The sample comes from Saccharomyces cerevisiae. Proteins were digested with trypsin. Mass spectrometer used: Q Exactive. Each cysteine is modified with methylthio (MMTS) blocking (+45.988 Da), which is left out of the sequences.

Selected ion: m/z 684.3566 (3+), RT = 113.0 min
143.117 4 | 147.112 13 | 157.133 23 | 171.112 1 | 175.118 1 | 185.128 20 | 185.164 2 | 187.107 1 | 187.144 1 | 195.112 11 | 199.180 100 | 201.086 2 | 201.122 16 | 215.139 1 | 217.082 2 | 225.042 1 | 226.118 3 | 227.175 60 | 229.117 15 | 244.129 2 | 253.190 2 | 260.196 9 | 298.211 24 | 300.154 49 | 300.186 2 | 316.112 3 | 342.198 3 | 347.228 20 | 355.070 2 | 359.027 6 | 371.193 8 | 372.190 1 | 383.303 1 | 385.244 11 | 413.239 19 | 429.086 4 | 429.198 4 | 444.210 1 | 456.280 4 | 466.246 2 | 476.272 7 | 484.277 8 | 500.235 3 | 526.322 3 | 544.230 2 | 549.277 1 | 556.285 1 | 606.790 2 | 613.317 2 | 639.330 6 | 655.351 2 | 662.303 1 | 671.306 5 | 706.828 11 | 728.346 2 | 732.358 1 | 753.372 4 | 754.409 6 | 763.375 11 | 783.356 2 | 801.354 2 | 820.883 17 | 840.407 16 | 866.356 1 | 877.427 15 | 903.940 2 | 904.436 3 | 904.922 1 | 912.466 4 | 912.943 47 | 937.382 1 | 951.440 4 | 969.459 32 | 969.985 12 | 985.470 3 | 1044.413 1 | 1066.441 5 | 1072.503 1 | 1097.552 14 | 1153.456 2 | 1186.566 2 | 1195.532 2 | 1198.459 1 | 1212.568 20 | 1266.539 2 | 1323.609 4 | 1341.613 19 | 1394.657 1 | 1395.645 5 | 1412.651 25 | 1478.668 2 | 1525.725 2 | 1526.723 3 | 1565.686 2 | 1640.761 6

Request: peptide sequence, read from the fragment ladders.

The precursor sits at m/z 684.3566 with charge 3+, so the neutral mass is 2050.048 Da.

Reading from the C-terminal end, the y series starts at water plus a proton (19.018):
y1 147.112: +128.094 = K
y2 260.196: +113.084 = L/I
y3 347.228: +87.032 = S
y4 476.272: +129.044 = E
y5 639.330: +163.058 = Y
y6 753.372: +114.042 = N
y7 840.407: +87.035 = S
y9 1097.552: +257.145 = perhaps E + K, or R + T (order unknown)
y10 1212.568: +115.016 = D
y11 1341.613: +129.045 = E
y12 1412.651: +71.038 = A
y13 1525.725: +113.074 = L/I
y14 1640.761: +115.036 = D
Delta mass, final y ion to intact peptide (MH+): 410.29 = an unresolved gap

Here is the b series, read from the N-terminus and starting from a proton (1.007):
b2 227.175: +226.168 = a mass that would fit L/I + L/I
b3 298.211: +71.036 = A
b5 526.322: +228.111 = perhaps D + L/I, or E + V, or M + P (order unknown)

The complement of y 1640.761 lies 113.09 from b 298.211: L/I

These singly charged ions give only part of the sequence: {226.168}ALDLAED{257.145}SNYESLK. Leu and Ile weigh the same, so both are written L.

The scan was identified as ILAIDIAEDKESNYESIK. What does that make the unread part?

226.168 = IL (calculated 226.168)
257.145 = KE (calculated 257.138)
The peptide's calculated mass is 2050.047 Da.

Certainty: 99%
What each peak is:
- y1, 147.112
- int(LA-CO), 157.133
- int(LA), 185.128
- a2, 199.180
- int(AE), 201.086
- int(SI), 201.122
- int(ES), 217.082
- b2, 227.175
- int(ID), 229.117
- int(DK), 244.129
- y2, 260.196
- b3, 298.211
- int(AID), 300.154
- int(AED), 316.112
- int(IDI), 342.198
- y3, 347.228
- int(LAID), 413.239
- int(DIAE), 429.198
- int(AEDK), 444.210
- y4, 476.272
- b5, 526.322
- y9 2+, 549.277
- y10 2+, 606.790
- y5, 639.330
- y11-H2O 2+, 662.303
- y11 2+, 671.306
- y12 2+, 706.828
- y6, 753.372
- y13 2+, 763.375
- y14 2+, 820.883
- y7, 840.407
- y15 2+, 877.427
- y16-H2O 2+, 903.940
- y16-NH3 2+, 904.436
- y16 2+, 912.943
- y8-H2O, 951.440
- y9, 1097.552
- y10, 1212.568
- y11-H2O, 1323.609
- y11, 1341.613
- y12, 1412.651
- y13, 1525.725
- y13 13C, 1526.723
- y14, 1640.761